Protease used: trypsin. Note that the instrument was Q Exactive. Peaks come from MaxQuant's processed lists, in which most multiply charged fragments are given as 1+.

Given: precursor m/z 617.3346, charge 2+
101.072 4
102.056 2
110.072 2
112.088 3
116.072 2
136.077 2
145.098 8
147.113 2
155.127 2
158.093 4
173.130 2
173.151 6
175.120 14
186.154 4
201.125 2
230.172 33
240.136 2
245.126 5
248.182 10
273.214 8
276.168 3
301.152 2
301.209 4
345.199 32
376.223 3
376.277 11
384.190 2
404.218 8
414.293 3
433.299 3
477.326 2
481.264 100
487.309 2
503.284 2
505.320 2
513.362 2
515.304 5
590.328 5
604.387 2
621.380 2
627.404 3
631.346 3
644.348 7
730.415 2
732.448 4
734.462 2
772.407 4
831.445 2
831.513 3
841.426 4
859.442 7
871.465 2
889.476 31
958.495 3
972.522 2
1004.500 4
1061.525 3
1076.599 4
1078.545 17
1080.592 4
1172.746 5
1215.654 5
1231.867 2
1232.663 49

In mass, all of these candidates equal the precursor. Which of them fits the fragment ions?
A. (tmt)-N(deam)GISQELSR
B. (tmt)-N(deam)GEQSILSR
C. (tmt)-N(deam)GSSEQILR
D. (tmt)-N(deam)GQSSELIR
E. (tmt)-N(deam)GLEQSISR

E: (tmt)-N(deam)GLEQSISR. The b and y ion matches total 6 for A, 5 for B, 3 for C, 3 for D and 9 for E.

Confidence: very strong
Ion assignments: 101.072 -> Q immonium, 102.056 -> E immonium, 112.088 -> R-NH3 immonium, 158.093 -> y1-NH3, 175.120 -> y1, 230.172 -> whole tag, 245.126 -> y2-NH3, 345.199 -> b1, 487.309 -> a3, 515.304 -> b3, 590.328 -> y5, 644.348 -> b4, 772.407 -> b5, 831.445 -> a6, 841.426 -> b6-H2O, 859.442 -> b6, 871.465 -> y8-H2O, 889.476 -> y8, 972.522 -> b7